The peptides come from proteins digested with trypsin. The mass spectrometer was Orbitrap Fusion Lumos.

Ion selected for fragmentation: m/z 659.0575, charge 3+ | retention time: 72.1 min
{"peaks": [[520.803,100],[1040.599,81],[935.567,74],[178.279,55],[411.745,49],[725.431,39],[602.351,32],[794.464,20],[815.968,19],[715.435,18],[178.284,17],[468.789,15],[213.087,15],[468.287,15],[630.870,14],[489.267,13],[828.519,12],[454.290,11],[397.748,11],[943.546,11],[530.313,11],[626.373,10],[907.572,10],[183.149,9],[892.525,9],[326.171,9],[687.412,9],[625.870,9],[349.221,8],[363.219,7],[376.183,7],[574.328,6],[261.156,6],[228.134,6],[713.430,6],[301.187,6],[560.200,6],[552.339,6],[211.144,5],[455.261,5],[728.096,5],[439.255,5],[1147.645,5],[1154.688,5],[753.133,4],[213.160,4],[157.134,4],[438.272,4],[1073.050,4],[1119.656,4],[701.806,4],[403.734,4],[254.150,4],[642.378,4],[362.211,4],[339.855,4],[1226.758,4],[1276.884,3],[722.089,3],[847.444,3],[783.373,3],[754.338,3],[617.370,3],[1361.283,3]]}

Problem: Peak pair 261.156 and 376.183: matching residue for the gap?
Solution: The observed gap, 115.027, agrees with the residue mass of aspartate (D), 115.027.

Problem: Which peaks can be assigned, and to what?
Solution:
- 261.16: y(3) +GGK
- 376.18: y(4) +D
- 489.27: y(5) +I
- 602.35: y(6) +I
- 715.44: y(7) +I
- 828.52: y(8) +L
- 943.55: y(9) +D
- 1040.60: y(10) +P
- 520.80: y(10)++
- 625.87: y(12)++ +PL
- 213.16: b(2) +VL
- 725.43: b(6)
- 363.22: b(6)++
- 411.75: b(7)++ +P
- 935.57: b(8) +L
- 468.29: b(8)++
- 1147.65: b(10) +PD
- 574.33: b(10)++
- 630.87: b(11)++ +L
- 687.41: b(12)++ +I
- 907.57: a(8)
- 1119.66: a(10)
- 183.15: internal-LP-CO
- 211.14: internal-LP
- 213.09: internal-PD
- 228.13: internal-NL
- 326.17: internal-LPD
- 438.27: internal-NLPL
- 439.26: internal-LPDL
- 552.34: internal-PDLII
- 468.79: b(8)++ iso1
- 626.37: y(12)++ iso1

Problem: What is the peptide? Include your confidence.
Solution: VLRENLPLPDLIIIDGGK
Certainty: 99%

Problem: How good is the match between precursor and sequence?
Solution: Error -0.3 ppm vs. calculated m/z 659.0577.

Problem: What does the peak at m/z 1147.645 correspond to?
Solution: The ion b(10) accounts for m/z 1147.645: the first 10 residues (VLRENLPLPD), charge 1+.

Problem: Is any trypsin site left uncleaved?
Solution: n = 1; after R3.